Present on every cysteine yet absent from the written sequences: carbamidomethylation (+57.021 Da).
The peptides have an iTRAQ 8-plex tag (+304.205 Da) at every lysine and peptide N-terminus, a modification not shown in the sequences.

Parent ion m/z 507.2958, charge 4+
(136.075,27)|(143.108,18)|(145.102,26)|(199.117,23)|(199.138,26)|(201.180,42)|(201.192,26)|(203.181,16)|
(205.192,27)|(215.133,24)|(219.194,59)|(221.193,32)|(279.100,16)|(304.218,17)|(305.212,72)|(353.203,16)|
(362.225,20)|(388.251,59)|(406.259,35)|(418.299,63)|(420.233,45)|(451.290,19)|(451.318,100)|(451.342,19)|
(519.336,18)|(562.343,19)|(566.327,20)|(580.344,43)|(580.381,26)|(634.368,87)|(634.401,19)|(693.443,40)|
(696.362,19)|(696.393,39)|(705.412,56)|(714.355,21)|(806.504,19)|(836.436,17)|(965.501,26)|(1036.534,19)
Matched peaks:
whole tag 305.212
b(1) 406.259
y(1) 451.318
b(2) 519.336
y(2)-18 562.343
b(3) 634.368
y(3) 693.443
b(4) 705.412
b(5) 836.436
b(6) 965.501
b(7) 1036.534
What it could be:
* TLDAMEAALLLEK, 99%
Mods: only the fixed ones; Formula: C76[13C]14H156N20[15N]2O27S; Mass error: -4.9 ppm; Cleavages seen: 9 of 12; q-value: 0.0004; Residues the ladder does not order: A8-L10, L11-E12

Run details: The sample originates from Felis catus. The sample: time: 7 days post-infection. Proteins were subjected to digestion with trypsin. Spectra were acquired on TripleTOF 5600.